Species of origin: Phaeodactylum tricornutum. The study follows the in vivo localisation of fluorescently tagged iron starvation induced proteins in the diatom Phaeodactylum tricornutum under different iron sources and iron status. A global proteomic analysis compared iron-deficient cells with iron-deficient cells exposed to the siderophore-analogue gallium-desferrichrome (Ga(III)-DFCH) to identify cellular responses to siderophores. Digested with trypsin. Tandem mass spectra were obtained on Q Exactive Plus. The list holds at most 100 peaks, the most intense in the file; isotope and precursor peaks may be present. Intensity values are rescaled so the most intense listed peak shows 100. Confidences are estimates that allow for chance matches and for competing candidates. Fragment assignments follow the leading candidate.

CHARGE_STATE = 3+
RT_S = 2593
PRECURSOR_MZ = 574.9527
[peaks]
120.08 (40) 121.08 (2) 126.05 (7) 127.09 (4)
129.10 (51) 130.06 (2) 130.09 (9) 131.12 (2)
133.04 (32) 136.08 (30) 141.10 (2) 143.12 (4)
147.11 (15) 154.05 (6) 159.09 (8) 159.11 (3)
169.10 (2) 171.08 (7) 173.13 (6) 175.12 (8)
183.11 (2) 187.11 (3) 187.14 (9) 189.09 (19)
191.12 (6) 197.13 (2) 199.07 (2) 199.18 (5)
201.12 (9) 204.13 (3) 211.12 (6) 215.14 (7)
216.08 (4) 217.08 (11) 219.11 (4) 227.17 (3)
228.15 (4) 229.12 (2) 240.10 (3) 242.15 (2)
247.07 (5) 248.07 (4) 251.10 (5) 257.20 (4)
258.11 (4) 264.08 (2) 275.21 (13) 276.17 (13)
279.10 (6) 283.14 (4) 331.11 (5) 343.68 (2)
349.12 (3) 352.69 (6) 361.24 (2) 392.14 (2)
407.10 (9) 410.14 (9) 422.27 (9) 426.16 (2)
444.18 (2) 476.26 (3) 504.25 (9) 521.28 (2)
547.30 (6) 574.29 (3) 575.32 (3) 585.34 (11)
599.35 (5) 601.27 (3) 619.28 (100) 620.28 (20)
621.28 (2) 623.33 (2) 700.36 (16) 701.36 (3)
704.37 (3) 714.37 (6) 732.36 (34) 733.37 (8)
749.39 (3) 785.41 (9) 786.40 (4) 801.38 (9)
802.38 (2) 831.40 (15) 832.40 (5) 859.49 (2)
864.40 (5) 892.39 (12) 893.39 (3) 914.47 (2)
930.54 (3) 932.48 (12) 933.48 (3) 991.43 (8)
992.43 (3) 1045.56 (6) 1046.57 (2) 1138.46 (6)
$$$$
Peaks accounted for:
147.11	y1 +K
361.24	y3 +TL
599.35	y5 +TH
714.37	y6 +D
785.41	y7 +A
932.48	y8 +F
1045.56	y9 +L
217.08	b2 +SE
129.10	y1-H2O
130.09	y1-NH3
914.47	y8-H2O
701.36	y12-H2O²⁺
199.07	b2-H2O
189.09	a2
120.08	immonium F
133.04	immonium C(cam)
121.08	immonium F M+1
933.48	y8 M+1
1046.57	y9 M+1
Best candidate: SESC(+57.02)TLLFADTHTLK (very high)
Mods: carbamidomethylation on C4; Formula: C74H119N19O26S; Calculated monoisotopic mass: 1721.8294 Da; Precursor error: +4.0 ppm; Matched intensity: 28%; Cleavages seen: 8 of 14; Taxon: Phaeodactylum tricornutum; Measured neutral mass: 1721.836 Da; Order not shown by the fragments: S1-E2, S3-L6, T11-H12, T13-L14
Further peaks fit a co-eluting peptide: ARFEDLC(+57.02)MDYFKK (3+, m/z 574.94): y2 275.21, y3 422.27, b4 504.25, y4 585.34, b5 619.28, y5 700.36, b6 732.36, y6 831.40, b7 892.39, y7 991.43, b9 1138.46